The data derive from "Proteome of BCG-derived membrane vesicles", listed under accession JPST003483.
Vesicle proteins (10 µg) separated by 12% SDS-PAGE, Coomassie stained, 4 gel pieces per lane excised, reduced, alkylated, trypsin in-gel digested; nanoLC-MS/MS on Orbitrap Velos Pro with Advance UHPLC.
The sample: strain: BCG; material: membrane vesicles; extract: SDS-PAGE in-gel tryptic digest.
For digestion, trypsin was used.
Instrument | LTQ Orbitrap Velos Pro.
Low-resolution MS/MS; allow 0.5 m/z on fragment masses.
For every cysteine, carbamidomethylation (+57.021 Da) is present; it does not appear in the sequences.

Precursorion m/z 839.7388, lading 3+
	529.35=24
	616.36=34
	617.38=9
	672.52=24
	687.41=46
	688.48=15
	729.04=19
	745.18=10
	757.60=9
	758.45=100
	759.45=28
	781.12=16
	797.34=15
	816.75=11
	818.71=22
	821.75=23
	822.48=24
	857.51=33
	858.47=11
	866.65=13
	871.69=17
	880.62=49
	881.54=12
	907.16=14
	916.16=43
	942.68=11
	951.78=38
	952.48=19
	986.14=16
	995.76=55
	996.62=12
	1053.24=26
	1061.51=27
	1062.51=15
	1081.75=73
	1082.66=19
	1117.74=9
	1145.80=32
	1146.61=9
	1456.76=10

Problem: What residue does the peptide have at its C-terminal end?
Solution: Arginine, R.

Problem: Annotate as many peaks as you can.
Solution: {"y5": 529.35, "y6": 616.36, "y7": 687.41, "y8": 758.45, "y9": 857.51, "y11": 1061.51, "y15 2+": 781.12, "y20 2+": 995.76, "y21 2+": 1053.24, "y22 2+": 1081.75, "y23 3+": 745.18, "y24 2+": 1145.80, "y25 3+": 797.34, "b15 2+": 672.52, "b16": 1456.76, "b16 2+": 729.04, "b17 2+": 757.60, "b19 2+": 880.62, "b20 2+": 916.16, "b20-H2O 2+": 907.16, "b21-H2O 2+": 942.68, "b22-H2O 2+": 986.14, "b21 2+ or y19 2+": 951.78, "y6 M+1": 617.38, "y7 M+1": 688.48, "y8 M+1": 759.45, "y9 M+1": 858.47, "y11 M+1": 1062.51}

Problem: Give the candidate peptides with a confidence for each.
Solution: AGVGAGDSGGVERDDIGM(ox)VAASPVASR 0.99

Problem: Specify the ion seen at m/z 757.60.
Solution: Identity of m/z 757.60: b17 2+ - the first 17 residues (AGVGAGDSGGVERDDIG), charge 2+.